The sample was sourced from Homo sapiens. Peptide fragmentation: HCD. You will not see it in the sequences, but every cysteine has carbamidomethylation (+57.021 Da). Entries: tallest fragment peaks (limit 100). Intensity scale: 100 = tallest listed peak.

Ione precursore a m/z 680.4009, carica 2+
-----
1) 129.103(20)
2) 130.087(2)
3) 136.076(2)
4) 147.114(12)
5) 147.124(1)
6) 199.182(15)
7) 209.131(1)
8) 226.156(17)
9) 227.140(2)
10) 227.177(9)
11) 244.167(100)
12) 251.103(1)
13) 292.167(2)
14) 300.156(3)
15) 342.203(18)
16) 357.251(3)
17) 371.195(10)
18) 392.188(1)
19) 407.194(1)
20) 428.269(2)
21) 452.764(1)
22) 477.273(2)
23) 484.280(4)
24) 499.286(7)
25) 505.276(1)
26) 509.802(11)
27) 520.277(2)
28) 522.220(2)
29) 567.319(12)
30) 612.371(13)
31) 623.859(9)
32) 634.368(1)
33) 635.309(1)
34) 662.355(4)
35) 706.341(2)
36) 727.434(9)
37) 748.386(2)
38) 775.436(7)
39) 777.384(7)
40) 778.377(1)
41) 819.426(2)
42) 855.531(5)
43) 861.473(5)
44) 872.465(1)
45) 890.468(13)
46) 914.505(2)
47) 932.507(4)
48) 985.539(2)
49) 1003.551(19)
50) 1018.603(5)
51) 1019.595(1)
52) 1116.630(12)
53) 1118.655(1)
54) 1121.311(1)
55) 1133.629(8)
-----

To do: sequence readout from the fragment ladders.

Precursor at m/z 680.4009 and 2+, hence neutral mass 1358.787 Da.

y ladder, starting at 19.018 for water plus a proton, read from the C-terminus:
y1 147.114: +128.096 = K
y2 244.167: +97.053 = P
y3 357.251: +113.084 = L/I
y? 727.434: +370.183 = a gap (residues unknown)
y? 855.531: +128.097 = K
y? 1018.603: +163.072 = Y
y? 1133.629: +115.026 = possibly D
Gap from the last y ion to MH+: 226.17 = possibly L/I + L/I

b series, read from the N-terminus, starting from a proton (1.007):
b2 227.177: +226.170 = possibly L/I + L/I
b3 342.203: +115.026 = possibly D
b4 505.276: +163.073 = Y
b6 748.386: +243.110 = tentatively D + K, or G + W, order unknown
b7 861.473: +113.087 = L/I
b8 932.507: +71.034 = A
b9 1003.551: +71.044 = A
b10 1116.630: +113.079 = L/I
Last b ion to MH+ minus water: 225.15 = tentatively K + P, order unknown

The complement of y 727.434 lies 115.02 from b 748.386: D

Result: [gap 226.170][gap 115.026]YKDLAALPK, incomplete where a mass is shown. L is written for L/I.

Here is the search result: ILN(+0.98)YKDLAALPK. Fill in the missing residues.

Gap 226.170 -> IL (226.168)
Gap 115.026 -> N(+0.98) (115.027)
The peptide's calculated mass is 1358.781 Da.

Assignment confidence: 99%
Marked peaks: y2+ (244.167), y1-H2O+ (129.103), b9+ (1003.551), b3+ (342.203), y2-H2O+ (226.156), a2+ (199.182), b10+ (1116.630), y1+ (147.114), y10++ (567.319), y9++ (509.802), internal-DLAA (371.195), y11++ (623.859), b2+ (227.177), y7+ (727.434), y10+ (1133.629), y8+ (855.531), y9+ (1018.603), b7+ (861.473), b8+ (932.507), y3+ (357.251), internal-DLA (300.156), y1-NH3+ (130.087), immonium Y (136.076), a4+ (477.273), b6+ (748.386), b8-H2O+ (914.505), y8++ (428.269), y2-NH3+ (227.140), b9-H2O+ (985.539), internal-YK (292.167), internal-LN(+0.98)YK (520.277), internal-N(+0.98)YKD (522.220), b4+ (505.276), internal-N(+0.98)YK (407.194)